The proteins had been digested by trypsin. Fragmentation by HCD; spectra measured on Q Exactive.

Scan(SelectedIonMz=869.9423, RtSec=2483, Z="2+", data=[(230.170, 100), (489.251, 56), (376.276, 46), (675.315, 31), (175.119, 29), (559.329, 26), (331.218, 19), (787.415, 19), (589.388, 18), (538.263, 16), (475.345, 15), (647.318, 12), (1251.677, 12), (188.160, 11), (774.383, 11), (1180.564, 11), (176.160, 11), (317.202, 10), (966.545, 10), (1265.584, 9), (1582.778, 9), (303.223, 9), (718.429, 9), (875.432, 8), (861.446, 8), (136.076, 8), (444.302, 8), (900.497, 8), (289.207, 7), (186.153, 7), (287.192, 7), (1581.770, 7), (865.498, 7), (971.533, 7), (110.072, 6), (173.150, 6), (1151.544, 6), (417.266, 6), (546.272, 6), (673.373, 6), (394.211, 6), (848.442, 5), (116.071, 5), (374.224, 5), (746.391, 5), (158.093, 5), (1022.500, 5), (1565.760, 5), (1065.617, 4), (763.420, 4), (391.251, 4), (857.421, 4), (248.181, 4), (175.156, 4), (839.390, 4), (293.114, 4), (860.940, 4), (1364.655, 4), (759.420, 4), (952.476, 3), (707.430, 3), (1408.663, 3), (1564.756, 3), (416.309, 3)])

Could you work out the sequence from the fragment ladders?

Precursor (2+) at m/z 869.9423: neutral mass 1737.870 Da.

y series, C-terminal residue first, counted from water plus a proton (19.018):
y1 175.119: +156.101 = R
y 538.263: +363.144 = residues not identified by this step
y 839.390: +301.127 = residues not identified by this step
y 952.476: +113.086 = L/I
y 1180.564: +228.088 = maybe M + P, or N + N; order not shown
y 1408.663: +228.099 = maybe D + L/I, or E + V, or M + P, or N + N; order not shown
Spacing between the final y ion and MH+: 330.21 = T with the terminal +229.16

b series, N-terminal end first, starting from the mass of a proton (1.007):
b1 331.218: +330.211 = T with the terminal +229.16
b2 444.302: +113.084 = L/I
b3 559.329: +115.027 = D
b4 673.373: +114.044 = N
b5 787.415: +114.042 = N
b6 900.497: +113.082 = L/I
b7 971.533: +71.036 = A
b 1564.756: +593.223 = residues not identified by this step
(MH+ - H2O) less the final b ion: 156.11 = R

b 971.533 plus y 538.263 differs from the neutral mass plus two protons by 230.09 = maybe E + T; order not shown

From these steps alone: [TMT6plex]-TLDNNLA<230.09><363.144>R. Each L may be isoleucine.

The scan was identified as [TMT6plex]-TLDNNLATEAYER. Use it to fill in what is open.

230.09 = TE (calculated 230.090)
363.144 = AYE (calculated 363.143)
Total: 1737.874 Da calculated, 1737.870 Da from the precursor.

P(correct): 99%
Peak assignments:
136.08: immonium Y
158.09: y1-NH3
175.12: y1
230.17: tag ion
303.22: a1
331.22: b1
416.31: a2
444.30: b2
538.26: y4
559.33: b3
673.37: b4
759.42: a5
787.42: b5
839.39: y7
860.94: precursor-H2O^2
900.50: b6
952.48: y8
971.53: b7
1180.56: y10
1408.66: y12
1564.76: b12
1565.76: b12+i